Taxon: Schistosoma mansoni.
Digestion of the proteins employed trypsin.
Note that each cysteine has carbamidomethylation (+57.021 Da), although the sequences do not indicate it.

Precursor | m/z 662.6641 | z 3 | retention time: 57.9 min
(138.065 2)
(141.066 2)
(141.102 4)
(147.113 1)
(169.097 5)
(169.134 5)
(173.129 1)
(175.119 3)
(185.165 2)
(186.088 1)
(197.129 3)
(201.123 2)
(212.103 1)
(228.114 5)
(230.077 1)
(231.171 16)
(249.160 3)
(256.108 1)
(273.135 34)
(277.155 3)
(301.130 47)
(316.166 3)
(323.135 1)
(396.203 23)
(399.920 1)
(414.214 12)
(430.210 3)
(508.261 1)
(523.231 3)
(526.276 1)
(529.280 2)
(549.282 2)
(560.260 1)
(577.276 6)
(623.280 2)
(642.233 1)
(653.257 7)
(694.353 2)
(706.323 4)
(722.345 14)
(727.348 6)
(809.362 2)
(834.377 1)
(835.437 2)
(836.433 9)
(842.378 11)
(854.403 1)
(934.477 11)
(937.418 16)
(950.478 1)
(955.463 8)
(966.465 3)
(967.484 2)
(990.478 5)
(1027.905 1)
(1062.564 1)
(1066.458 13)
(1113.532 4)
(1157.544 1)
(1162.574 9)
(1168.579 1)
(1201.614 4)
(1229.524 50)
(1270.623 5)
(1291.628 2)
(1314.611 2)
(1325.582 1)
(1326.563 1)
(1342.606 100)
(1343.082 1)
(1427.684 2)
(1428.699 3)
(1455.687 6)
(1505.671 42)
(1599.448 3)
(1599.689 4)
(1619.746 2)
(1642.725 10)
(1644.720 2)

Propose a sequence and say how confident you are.
1. HYLYEQRPYYNDILV (prob. 0.99)

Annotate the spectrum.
[(231.171, "y(2)"), (273.135, "a(2)"), (301.130, "b(2)"), (396.203, "b(3)-H2O"), (414.214, "b(3)"), (549.282, "a(4)"), (577.276, "b(4)"), (653.257, "int. PYYND"), (706.323, "b(5)"), (834.377, "b(6)"), (990.478, "b(7)"), (1642.725, "b(12)")]